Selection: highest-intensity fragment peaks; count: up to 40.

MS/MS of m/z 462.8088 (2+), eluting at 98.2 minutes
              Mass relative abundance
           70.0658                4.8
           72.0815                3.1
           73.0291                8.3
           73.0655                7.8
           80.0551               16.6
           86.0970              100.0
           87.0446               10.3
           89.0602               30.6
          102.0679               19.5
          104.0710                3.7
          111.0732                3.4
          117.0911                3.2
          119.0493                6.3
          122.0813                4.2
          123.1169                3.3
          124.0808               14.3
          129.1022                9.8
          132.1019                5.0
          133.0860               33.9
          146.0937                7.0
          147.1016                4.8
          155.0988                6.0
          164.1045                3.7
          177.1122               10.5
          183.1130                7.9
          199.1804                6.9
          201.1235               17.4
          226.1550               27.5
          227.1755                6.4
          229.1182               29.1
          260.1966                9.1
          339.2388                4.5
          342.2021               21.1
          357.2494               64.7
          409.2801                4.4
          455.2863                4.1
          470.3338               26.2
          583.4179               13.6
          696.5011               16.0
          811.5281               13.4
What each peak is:
- immonium P, 70.0658
- immonium L/I, 86.0970
- y1, 132.1019
- int(LL-CO), 199.1804
- a2, 201.1235
- int(PK), 226.1550
- int(LL), 227.1755
- b2, 229.1182
- y2, 260.1966
- y3-H2O, 339.2388
- b3, 342.2021
- y3, 357.2494
- b4, 455.2863
- y4, 470.3338
- y5, 583.4179
- y6, 696.5011
- y7, 811.5281
Ranked matches:
#1 LDLLLPKL, probability 99%
Modified residues: none; Formula: C45H81N9O11; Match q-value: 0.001; Measured neutral mass: 923.603 Da

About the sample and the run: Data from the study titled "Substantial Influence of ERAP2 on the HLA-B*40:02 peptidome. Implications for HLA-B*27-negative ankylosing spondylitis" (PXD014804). This one is from Homo sapiens. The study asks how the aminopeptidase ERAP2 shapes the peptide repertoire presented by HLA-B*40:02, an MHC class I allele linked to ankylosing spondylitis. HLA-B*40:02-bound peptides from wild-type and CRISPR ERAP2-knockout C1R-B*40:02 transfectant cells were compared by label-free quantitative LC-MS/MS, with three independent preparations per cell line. Sample details: strain: HMy2.C1R transfected with HLA-B*40:02; material: B lymphoblastoid cells; extract: HLA class I-bound peptides (W6/32 immunoaffinity, acid elution). There was no protease digestion in this experiment. Instrument = Q Exactive; fragmentation = HCD.